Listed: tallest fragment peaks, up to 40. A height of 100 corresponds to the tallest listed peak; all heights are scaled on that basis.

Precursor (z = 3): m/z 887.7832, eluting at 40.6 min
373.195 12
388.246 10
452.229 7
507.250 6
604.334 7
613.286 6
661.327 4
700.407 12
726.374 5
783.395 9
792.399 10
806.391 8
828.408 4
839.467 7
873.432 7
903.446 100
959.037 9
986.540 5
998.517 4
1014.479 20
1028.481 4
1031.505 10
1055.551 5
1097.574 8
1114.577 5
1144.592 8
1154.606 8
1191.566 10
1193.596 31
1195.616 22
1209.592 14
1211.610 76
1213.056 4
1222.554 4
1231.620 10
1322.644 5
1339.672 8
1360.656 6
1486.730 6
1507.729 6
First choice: SK(cam)PETGEVIGVFESLQPSDTDLGAK
P(correct): 0.20
Other possibilities: (cam)-SKPETGEVIGVFESLQPSDTDLGAK [0.10]
The peaks do not settle the modification site.
Observed mass: 2660.328 Da
Ion assignments under the best match: 903.446 y9; 1014.479 y10-NH3; 1231.620 y12; 1031.505 y10; 1144.592 y11; 806.391 y8; 1154.606 b11; 604.334 y6; 452.229 y9++; 1360.656 y13; 1507.729 y14; 507.250 y10-H2O++; 613.286 int(PETGEV); 1055.551 b10; 998.517 b9

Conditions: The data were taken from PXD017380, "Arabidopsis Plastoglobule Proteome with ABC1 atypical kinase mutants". Sample organism: Arabidopsis thaliana. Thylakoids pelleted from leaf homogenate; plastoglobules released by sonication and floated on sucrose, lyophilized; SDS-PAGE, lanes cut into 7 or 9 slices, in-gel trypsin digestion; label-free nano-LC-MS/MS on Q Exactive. The sample: strain: Col-0; time: 2.5 weeks growth; medium: soil, 16 hour photoperiod. Cleaved with trypsin. The instrument was Q Exactive.